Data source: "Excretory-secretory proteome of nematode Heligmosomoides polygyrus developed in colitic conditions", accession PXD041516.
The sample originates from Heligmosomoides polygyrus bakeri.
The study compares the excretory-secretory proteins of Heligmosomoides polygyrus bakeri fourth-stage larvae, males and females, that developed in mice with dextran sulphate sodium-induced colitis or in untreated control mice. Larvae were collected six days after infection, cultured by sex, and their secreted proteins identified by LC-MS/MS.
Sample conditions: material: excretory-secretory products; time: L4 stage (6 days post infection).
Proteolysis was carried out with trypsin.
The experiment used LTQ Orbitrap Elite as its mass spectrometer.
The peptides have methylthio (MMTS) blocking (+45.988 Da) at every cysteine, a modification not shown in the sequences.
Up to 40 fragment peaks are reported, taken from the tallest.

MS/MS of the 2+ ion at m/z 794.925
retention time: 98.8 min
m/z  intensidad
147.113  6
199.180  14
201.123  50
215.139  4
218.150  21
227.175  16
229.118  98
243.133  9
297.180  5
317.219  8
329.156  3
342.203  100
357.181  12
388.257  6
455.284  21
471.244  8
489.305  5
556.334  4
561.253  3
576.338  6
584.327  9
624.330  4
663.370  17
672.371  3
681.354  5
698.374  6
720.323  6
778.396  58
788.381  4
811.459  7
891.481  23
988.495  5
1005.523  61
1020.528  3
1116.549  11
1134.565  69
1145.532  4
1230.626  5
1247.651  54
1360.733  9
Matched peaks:
- 147.113: y1 +K
- 218.150: y2 +A
- 317.219: y3 +V
- 388.257: y4 +A
- 489.305: y5 +T
- 576.338: y6 +S
- 663.370: y7 +S
- 778.396: y8 +D
- 891.481: y9 +I
- 1005.523: y10 +N
- 1134.565: y11 +E
- 1247.651: y12 +L
- 624.330: y12++
- 1360.733: y13 +I
- 229.118: b2 +DI
- 342.203: b3 +I
- 455.284: b4 +L
- 584.327: b5 +E
- 698.374: b6 +N
- 811.459: b7 +I
- 988.495: y10-NH3
- 1116.549: y11-H2O
- 1230.626: y12-NH3
- 681.354: b6-NH3
- 201.123: a2
- 556.334: a5
- 199.180: internal II-CO
- 215.139: internal LE-CO
- 227.175: internal II
- 243.133: internal LE
Proposed peptides:
1. DIILENIDSSTAVAK, probability 0.99
Calculated mass: 1587.8356 Da; Source protein: Ground-like domain-containing protein (HPBE_LOCUS17655, A0A183G7B0); Species: Heligmosomoides polygyrus; Order not shown by the fragments: D1-I2